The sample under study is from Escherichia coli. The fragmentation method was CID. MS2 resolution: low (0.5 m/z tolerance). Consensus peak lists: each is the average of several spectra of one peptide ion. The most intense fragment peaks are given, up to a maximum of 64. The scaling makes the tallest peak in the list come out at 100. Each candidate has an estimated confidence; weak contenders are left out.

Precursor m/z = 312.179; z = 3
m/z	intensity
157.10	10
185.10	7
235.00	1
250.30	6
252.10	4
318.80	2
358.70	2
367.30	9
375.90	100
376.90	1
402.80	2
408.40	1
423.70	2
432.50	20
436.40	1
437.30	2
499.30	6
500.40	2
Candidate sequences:
1. ALNHPNIR (0.99)
Modified residues: none
Molecular formula: C40H67N15O11
Share of listed intensity explained: 91%
What each peak is: a2 or y1-H2O 157.10, b2 185.10, y4++ 250.30, y5++ 318.80, y6-NH3++ 367.30, y6++ 375.90, y7++ 432.50, y4 499.30, y4 M+1 500.40